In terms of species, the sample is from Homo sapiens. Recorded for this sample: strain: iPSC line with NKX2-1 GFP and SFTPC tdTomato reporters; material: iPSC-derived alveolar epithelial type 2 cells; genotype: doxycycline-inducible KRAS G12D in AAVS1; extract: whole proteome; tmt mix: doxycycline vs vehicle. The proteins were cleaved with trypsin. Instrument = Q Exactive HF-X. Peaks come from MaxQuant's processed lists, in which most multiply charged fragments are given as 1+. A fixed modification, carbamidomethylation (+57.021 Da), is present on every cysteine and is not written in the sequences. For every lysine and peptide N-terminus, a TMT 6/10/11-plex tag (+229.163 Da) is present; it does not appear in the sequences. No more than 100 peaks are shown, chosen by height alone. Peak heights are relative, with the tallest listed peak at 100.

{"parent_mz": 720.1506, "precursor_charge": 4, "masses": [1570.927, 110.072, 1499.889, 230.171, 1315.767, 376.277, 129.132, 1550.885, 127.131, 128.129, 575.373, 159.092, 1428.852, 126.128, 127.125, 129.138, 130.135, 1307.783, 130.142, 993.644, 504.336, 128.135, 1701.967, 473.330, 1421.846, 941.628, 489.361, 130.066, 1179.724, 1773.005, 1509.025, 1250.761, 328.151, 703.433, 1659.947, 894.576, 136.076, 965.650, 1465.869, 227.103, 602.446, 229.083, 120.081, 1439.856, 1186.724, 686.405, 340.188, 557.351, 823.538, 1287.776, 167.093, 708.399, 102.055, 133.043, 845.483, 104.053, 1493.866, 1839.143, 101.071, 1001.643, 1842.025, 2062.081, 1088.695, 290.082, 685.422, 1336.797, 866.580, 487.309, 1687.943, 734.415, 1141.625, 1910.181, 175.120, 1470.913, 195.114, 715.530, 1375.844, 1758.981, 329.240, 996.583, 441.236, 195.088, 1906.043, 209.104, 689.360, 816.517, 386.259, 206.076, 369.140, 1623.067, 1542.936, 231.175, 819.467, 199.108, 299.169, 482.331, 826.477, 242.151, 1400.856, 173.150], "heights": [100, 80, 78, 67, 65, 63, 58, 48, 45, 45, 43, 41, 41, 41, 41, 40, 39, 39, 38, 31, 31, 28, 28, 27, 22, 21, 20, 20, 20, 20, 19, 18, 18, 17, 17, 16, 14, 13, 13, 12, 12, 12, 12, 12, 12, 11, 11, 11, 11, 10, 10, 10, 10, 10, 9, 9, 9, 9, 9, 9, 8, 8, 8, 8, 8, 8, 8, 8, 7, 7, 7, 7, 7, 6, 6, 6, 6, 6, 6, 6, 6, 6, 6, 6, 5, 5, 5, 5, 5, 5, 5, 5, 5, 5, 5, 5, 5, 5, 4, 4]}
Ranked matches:
1) VLDSKGQELAAMACELQAQK [0.99]
PTMs: only the fixed ones; Chemical formula: C115[13C]12H216N29[15N]3O38S2; Protein's organism: Homo sapiens; Neutral mass: 2876.573 Da; Residues the ladder does not order: L2-D3, S4-K5, G6-Q7, C14-E15
Peak labels: 376.277 [y1]; 504.336 [y2]; 575.373 [y3]; 703.433 [y4]; 816.517 [y5]; 329.240 [b1]; 557.351 [b3]; 1001.643 [b5]; 1186.724 [b7]; 1315.767 [b8]; 1428.852 [b9]; 1499.889 [b10]; 1570.927 [b11]; 1701.967 [b12]; 1773.005 [b13]; 2062.081 [b15]; 487.309 [y2-NH3]; 685.422 [y4-H2O]; 686.405 [y4-NH3]; 1287.776 [a8]; 1400.856 [a9]; 1542.936 [a11]; 101.071 [imm Q]; 102.055 [imm E]; 104.053 [imm M]; 133.043 [imm C(cam)]; 230.171 [intact tag]; 126.128 [tag reporter]; 127.125 [tag reporter]; 127.131 [tag reporter]; 128.129 [tag reporter]; 128.135 [tag reporter]; 129.132 [tag reporter]; 129.138 [tag reporter]; 130.135 [tag reporter]; 130.142 [tag reporter]; 231.175 [intact tag iso1]